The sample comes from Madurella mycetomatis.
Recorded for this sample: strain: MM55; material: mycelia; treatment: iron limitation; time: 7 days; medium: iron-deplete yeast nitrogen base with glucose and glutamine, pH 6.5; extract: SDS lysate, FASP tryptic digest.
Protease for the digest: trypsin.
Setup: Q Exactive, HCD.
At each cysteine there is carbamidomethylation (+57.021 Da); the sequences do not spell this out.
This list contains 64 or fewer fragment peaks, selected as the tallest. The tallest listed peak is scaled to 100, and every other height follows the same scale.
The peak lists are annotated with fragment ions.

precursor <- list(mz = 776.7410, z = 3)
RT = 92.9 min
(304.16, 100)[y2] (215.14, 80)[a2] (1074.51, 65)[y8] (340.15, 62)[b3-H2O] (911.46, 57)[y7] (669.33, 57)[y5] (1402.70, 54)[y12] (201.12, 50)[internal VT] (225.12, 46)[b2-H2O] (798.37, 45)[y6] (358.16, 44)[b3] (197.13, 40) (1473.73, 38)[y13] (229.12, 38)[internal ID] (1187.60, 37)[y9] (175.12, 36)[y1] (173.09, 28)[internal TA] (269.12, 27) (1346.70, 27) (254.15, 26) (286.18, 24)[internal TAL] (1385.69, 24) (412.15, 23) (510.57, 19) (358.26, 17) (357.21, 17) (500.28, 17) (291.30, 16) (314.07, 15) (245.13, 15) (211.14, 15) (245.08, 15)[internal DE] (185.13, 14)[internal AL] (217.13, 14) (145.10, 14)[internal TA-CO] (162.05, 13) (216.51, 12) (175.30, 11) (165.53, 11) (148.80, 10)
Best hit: EIDLVTALAGGTIYIEHLDER (confident, 99%)
Modified residues: none | Intensity explained: 71% | Organism: Madurella mycetomatis | Observed mass: 2327.201 Da | Cleavage: one end was not made by the enzyme